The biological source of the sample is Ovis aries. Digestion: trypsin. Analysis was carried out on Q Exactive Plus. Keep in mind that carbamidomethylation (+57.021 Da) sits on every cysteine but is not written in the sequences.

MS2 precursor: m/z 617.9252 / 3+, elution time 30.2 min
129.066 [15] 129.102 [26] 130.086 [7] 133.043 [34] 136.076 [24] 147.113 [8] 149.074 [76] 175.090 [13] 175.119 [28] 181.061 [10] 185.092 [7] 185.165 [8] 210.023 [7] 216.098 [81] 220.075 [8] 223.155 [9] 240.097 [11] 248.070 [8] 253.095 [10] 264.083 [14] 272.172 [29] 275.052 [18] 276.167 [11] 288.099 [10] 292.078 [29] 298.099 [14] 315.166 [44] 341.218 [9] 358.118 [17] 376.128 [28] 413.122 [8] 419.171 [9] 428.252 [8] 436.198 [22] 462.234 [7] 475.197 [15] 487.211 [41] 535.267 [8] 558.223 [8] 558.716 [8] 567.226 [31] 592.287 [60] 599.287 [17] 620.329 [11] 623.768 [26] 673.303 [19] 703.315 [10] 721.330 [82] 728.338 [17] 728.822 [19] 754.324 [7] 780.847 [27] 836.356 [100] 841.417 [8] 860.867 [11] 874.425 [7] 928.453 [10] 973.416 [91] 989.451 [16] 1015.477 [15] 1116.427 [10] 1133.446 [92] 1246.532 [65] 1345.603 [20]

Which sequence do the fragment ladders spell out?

The precursor appears at m/z 617.9252 with charge 3+; its neutral mass is 1850.754 Da.

y series (read from the C-terminus; start 19.018, water plus a proton):
y1 175.119: +156.101 = R
y2 276.167: +101.048 = T
y3 436.198: +160.031 = C(+57.02)
y4 535.267: +99.069 = V
y5 592.287: +57.020 = G
y6 721.330: +129.043 = E
y7 836.356: +115.026 = D
y8 973.416: +137.060 = H
y9 1133.446: +160.030 = C(+57.02)
y10 1246.532: +113.086 = L/I
y11 1345.603: +99.071 = V
Last y -> MH+ (whole peptide): 506.16 = a stretch of undetermined residues

Partial sequence: [gap 506.16]VLCHDEGVCTR. Read L as L or I.

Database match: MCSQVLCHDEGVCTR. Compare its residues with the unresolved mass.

- MC[Carbamidomethyl]SQ: calculated 506.162, observed 506.16
Its calculated mass is 1850.753 Da, and the precursor gives 1850.754.

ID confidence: 0.99
Peak identities:
  836.36 y7
  1133.45 y9
  973.42 y8
  721.33 y6
  216.10 SQ internal
  1246.53 y10
  592.29 y5
  315.17 SQV internal
  487.21 y8^2+
  133.04 C(cam) immonium
  567.23 y9^2+
  292.08 b2
  376.13 CSQ internal
  175.12 y1
  780.85 y13^2+
  623.77 y10^2+
  436.20 y3
  1345.60 y11
  673.30 y11^2+
  728.82 y12-NH3^2+
  358.12 CSQ-H2O internal
  475.20 CSQV internal
  298.10 CH internal
  264.08 a2
  860.87 y14^2+
  276.17 y2
  1116.43 y9-NH3
  253.10 HD internal
  703.32 y6-H2O
  341.22 QVL internal
  419.17 y3-NH3
  413.12 CHD internal
  558.72 y9-NH3^2+
  535.27 y4
  558.22 y9-H2O^2+
  428.25 SQVL internal
  248.07 CS internal
  220.08 CS-CO internal